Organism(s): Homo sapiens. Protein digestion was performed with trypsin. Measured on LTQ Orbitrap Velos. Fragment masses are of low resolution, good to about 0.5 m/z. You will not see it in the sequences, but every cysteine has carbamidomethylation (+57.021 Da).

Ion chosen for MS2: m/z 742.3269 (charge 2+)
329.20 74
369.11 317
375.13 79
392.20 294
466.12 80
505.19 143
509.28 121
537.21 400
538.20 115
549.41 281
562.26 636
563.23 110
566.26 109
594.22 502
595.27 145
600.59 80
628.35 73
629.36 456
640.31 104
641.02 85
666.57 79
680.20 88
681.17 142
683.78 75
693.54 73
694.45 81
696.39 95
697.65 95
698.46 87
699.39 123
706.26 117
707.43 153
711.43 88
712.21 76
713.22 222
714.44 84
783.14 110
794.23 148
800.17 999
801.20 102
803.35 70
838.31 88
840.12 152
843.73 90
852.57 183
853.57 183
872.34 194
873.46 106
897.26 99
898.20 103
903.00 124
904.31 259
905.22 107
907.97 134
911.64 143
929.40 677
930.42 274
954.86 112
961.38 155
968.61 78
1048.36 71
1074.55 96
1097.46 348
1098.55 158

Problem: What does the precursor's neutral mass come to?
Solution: The m/z less the proton mass (1.00728), all multiplied by 2, is 1482.639 Da.

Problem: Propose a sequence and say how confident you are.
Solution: EPCPAGFYGLGCR, probability 0.99

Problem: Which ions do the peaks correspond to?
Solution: 392.20 = y3, 505.19 = y4, 562.26 = y5, 872.34 = y7, 929.40 = y8, 1097.46 = y10, 549.41 = y10++, 629.36 = y11++, 375.13 = y3-NH3, 369.11 = b3-H2O, 466.12 = b4-H2O, 537.21 = b5-H2O, 594.22 = b6-H2O, 904.31 = b8-H2O, 961.38 = b9-H2O, 538.20 = b5-H2O iso1, 563.23 = y5 iso1, 595.27 = b6-H2O iso1, 873.46 = y7 iso1, 905.22 = b8-H2O iso1, 930.42 = y8 iso1, 1098.55 = y10 iso1

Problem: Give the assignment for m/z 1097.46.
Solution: m/z 1097.46: y10, the last 10 residues (PAGFYGLGCR), charge 1+.